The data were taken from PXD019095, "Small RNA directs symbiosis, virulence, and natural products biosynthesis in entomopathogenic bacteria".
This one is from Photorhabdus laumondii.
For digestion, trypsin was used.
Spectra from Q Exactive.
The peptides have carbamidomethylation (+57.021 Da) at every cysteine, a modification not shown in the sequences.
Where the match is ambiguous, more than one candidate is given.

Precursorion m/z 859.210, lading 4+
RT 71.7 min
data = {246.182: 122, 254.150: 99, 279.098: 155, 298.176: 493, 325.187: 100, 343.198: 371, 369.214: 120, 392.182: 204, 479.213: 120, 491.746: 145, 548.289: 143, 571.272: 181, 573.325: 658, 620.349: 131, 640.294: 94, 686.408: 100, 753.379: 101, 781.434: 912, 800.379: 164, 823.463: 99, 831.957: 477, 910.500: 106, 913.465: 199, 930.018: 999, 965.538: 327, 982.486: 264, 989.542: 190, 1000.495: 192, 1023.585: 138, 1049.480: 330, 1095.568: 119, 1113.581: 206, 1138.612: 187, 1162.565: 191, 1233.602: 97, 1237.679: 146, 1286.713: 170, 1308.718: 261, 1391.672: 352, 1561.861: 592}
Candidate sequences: {"TQLPSGSELSLYDIAPVTPGVAVDLSHIPTEVK": 0.99}
Modifications: none; Calculated monoisotopic mass: 3432.8028 Da; Intensity explained: 85%; Cleavages seen: 19 of 32; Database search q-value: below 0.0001; Protein match: Malate dehydrogenase (mdh, Q7MYW9); Residues: 22-54; Taxon: Photorhabdus laumondii; Neutral mass: 3432.811 Da; Order taken from the database: T1-L3, P4-E8, Y12-D13, P16-V17, P19-V21, P29-E31, V32-K33
Fragment annotation:
- 930.018: y18^2
- 781.434: y15^2
- 573.325: y5
- 1561.861: y15
- 298.176: int. LPS
- 831.957: y16^2
- 343.198: b3
- 1391.672: b13
- 965.538: y19^2
- 982.486: b10-H2O
- 1308.718: y12
- 1113.581: b11
- 392.182: int. LYD
- 913.465: b9
- 1000.495: b10
- 1138.612: y10
- 571.272: int. PSGSEL
- 800.379: b8
- 279.098: int. YD
- 1237.679: y11
- 1023.585: y9
- 620.349: y18^3
- 246.182: y2
- 479.213: int. SLYD
- 369.214: int. APVT
- 1095.568: b11-H2O
- 910.500: y8
- 325.187: b3-H2O
- 686.408: y6
- 254.150: int. PGV
- 823.463: y7